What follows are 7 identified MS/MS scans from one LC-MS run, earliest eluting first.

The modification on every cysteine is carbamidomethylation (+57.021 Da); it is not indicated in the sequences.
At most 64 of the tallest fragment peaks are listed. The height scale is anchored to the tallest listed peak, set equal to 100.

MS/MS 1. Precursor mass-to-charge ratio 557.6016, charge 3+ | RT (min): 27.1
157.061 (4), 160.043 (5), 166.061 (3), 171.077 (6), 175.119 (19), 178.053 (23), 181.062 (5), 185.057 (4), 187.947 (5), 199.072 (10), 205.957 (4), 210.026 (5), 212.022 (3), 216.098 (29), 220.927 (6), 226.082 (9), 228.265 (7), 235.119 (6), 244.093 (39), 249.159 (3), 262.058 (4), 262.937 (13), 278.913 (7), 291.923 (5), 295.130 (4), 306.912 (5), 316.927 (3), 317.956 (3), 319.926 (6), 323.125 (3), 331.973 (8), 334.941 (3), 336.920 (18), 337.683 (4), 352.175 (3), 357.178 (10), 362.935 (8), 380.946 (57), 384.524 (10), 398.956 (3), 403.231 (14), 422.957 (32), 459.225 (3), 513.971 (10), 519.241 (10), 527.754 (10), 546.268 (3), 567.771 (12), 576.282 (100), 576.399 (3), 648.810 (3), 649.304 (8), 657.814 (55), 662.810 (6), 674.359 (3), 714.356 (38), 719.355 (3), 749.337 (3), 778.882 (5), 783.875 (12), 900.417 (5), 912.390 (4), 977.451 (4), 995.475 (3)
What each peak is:
mz,ion
175.119,y1 +R
403.231,y3 +VE
674.359,y5 +RD
337.683,y5 2+
459.225,y7 2+ +QD
527.754,y8 2+ +H
576.282,y9 2+ +P
657.814,y10 2+ +Y
714.356,y11 2+ +I
778.882,y12 2+ +E
244.093,b2 +NE
357.178,b3 +I
900.417,y7-NH3
519.241,y8-NH3 2+
567.771,y9-NH3 2+
648.810,y10-H2O 2+
649.304,y10-NH3 2+
226.082,b2-H2O
216.098,a2
235.119,int PH
749.337,int PHQDRD
Likeliest peptide: NEIYPHQDRDVER
Confidence in the match: confident

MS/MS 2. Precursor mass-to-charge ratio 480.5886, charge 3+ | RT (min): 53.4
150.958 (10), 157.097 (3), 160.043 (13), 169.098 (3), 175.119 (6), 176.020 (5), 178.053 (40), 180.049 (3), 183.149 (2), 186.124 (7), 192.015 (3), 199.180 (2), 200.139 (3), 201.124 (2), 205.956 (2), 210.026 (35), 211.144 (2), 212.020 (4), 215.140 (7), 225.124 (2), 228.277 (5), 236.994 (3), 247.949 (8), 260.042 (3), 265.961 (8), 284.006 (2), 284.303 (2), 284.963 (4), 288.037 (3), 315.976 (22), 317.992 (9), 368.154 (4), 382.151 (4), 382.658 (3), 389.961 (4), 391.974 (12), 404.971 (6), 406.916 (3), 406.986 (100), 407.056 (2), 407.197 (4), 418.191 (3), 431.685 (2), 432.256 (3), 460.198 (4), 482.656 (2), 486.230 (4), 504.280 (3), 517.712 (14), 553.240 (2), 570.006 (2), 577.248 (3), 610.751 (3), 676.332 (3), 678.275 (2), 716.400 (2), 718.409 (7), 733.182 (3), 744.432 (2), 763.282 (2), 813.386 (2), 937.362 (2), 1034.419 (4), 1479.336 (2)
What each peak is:
mz,ion
175.119,y1 +R
432.256,y4 +GTV
676.332,y6 +ED
813.386,y7 +H
407.197,y7 2+
486.230,y9 2+ +TG
225.124,b2-H2O
215.140,a2
Likeliest peptide: ELLLTGHEDGTVR
Confidence in the match: fairly confident

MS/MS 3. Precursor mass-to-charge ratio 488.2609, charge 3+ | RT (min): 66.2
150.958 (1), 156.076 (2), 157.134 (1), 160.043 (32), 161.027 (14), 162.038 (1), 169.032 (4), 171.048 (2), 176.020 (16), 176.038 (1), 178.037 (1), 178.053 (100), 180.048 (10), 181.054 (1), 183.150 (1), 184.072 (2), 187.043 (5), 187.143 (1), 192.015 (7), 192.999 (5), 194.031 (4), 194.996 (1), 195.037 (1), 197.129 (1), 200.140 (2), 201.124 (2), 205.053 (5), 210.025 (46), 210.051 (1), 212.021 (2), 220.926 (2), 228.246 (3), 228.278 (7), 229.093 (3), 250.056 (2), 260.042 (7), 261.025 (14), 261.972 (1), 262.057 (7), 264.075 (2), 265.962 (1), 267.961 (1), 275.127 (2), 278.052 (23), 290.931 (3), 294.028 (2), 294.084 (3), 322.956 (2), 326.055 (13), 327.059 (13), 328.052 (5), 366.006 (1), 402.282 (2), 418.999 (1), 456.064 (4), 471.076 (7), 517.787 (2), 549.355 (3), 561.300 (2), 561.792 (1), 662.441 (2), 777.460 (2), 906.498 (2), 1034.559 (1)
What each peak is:
mz,ion
402.282,y3 +VRK
549.355,y4 +F
662.441,y5 +L
777.460,y6 +D
906.498,y7 +E
1034.559,y9 +GA
517.787,y9 2+
561.300,y10 2+ +S
229.093,b2 +NN
Likeliest peptide: NNLSGAEDLFVRK
Confidence in the match: fairly confident

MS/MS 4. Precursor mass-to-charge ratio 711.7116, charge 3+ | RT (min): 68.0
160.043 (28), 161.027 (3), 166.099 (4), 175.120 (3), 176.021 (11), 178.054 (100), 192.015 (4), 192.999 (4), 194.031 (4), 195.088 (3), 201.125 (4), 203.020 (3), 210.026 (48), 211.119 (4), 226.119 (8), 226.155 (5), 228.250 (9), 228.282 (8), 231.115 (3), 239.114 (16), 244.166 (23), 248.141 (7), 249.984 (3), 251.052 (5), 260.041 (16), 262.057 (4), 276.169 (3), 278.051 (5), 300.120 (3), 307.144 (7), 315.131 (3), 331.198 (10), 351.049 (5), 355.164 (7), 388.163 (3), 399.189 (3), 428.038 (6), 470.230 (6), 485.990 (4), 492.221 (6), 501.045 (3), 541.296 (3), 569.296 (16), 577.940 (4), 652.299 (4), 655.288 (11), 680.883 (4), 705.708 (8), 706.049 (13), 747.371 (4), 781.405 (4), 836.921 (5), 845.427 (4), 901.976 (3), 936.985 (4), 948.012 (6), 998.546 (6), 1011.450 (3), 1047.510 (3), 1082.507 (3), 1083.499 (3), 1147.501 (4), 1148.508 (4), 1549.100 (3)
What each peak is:
mz,ion
244.166,y2 +PK
331.198,y3 +S
948.012,y17 2+
239.114,b2 +HT
781.405,b14 2+
845.427,b15 2+ +Q
901.976,b16 2+ +L
226.155,y2-H2O
836.921,b15-NH3 2+
211.119,a2
705.708,precursor-H2O 3+
Likeliest peptide: HTNGLEFPGRPQNLQLSPK
Confidence in the match: fairly confident

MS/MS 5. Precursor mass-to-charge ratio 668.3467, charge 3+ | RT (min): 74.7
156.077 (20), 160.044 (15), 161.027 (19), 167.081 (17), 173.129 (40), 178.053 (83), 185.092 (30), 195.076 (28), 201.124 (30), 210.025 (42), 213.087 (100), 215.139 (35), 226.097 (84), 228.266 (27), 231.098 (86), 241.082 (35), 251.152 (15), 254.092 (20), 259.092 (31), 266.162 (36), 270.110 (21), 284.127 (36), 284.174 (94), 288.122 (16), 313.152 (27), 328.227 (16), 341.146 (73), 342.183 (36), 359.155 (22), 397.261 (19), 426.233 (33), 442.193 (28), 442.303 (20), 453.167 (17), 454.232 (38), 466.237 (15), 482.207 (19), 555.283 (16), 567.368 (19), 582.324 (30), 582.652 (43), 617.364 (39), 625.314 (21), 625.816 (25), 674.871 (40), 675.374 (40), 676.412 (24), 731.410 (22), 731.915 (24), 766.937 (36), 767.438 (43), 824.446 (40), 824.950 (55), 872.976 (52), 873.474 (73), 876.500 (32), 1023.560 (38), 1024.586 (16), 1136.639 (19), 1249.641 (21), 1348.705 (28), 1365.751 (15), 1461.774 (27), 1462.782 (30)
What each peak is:
mz,ion
284.174,y2 +HK
397.261,y3 +I
567.368,y5 +AV
674.871,y11 2+
731.410,y12 2+ +I
766.937,y13 2+ +A
824.446,y14 2+ +D
872.976,y15 2+ +P
582.324,y15 3+
259.092,b2 +EE
266.162,y2-H2O
241.082,b2-H2O
453.167,b4-H2O
231.098,a2
284.127,int PDA
675.374,y11 2+ isotope
731.915,y12 2+ isotope
767.438,y13 2+ isotope
824.950,y14 2+ isotope
873.474,y15 2+ isotope
Likeliest peptide: EEPDAIYRYEAVAVIHK
Confidence in the match: confident
Likely co-fragmented peptide: SLIFEAPHPVVK [z=2] - b2 201.124, y4 442.303, y6 676.412, y8 876.500, y9 1023.560

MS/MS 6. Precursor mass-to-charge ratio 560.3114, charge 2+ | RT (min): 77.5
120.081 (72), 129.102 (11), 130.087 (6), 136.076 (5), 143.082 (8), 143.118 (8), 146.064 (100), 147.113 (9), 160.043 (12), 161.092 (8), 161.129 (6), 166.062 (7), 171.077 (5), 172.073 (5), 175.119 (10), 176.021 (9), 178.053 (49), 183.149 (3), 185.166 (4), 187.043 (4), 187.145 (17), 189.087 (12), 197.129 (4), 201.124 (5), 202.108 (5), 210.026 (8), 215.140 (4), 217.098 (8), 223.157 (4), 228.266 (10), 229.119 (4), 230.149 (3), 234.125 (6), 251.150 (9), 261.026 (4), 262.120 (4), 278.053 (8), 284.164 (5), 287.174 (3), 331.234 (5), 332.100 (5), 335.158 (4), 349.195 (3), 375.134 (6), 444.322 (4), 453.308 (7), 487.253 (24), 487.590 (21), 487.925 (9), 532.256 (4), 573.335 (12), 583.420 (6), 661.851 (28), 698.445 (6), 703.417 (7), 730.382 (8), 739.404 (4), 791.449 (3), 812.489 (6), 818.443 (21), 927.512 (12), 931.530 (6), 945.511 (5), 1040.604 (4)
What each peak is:
mz,ion
147.113,y1 +K
331.234,y3 +AL
444.322,y4 +L
703.417,y6 +MQ
818.443,y7 +D
931.530,y8 +I
189.087,b2 +ST
129.102,y1-H2O
130.087,y1-NH3
171.077,b2-H2O
284.164,b3-H2O
161.092,a2
Likeliest peptide: STIDMQLALK
Confidence in the match: fairly confident

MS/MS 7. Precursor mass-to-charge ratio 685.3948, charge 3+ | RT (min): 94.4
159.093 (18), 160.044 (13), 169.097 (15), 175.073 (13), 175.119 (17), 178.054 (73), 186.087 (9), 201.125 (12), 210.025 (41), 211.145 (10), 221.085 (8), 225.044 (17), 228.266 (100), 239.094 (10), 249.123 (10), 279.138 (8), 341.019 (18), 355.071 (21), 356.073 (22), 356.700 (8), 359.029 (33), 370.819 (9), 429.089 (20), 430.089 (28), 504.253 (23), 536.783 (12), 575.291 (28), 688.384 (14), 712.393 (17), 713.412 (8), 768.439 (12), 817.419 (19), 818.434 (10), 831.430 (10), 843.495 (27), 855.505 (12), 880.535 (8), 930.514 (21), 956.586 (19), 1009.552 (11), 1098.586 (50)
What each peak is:
mz,ion
175.119,y1 +R
504.253,y4 +NSQ
575.291,y5 +A
688.384,y6 +L
817.419,y7 +E
930.514,y8 +L
1098.586,y10 +PA
843.495,b8
956.586,b9 +I
712.393,b7-H2O
356.700,b7-H2O 2+
Likeliest peptide: KISSVQSIIPALELANSQR
Confidence in the match: fairly confident

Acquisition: Sample origin: Temnothorax nylanderi. Proteins were digested with trypsin. MS2 spectra: HCD, acquired on Q Exactive HF.